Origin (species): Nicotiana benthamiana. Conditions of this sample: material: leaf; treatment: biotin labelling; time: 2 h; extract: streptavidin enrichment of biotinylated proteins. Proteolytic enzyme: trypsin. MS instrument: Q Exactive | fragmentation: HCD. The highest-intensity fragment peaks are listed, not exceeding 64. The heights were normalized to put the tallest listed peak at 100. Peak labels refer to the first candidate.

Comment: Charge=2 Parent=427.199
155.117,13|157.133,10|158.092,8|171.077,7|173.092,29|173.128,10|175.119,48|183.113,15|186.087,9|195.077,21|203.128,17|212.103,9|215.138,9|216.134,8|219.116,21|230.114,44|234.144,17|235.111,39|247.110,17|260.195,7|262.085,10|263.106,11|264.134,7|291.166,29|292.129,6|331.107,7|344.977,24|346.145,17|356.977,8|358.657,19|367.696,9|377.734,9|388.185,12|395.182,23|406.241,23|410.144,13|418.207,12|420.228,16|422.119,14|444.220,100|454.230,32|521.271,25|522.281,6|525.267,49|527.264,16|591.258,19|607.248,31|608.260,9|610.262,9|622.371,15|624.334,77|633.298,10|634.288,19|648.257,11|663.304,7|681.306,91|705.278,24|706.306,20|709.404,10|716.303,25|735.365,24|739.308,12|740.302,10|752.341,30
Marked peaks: y2 +LK at 260.195; y3 +C(+57.02) at 420.228; y4 +T at 521.271; y5 +C(+57.02) at 681.306; y6 +A at 752.341; b2 +TA at 173.092; y5-H2O at 663.304
First choice: TAC(+57.02)TC(+57.02)LK (prob. 99%)
Modified residues: carbamidomethylation on C3 and carbamidomethylation on C5; Calculated mass: 852.3834 Da; Observed mass: 852.383 Da; Stretches of unproven order: L6-K7
Probably mixed in: TQVAYGSK, charge 2, m/z 427.22; its peaks: b2 at 230.114; y2 at 234.144; y3 at 291.166; y4 at 454.230; y5 at 525.267; y6 at 624.334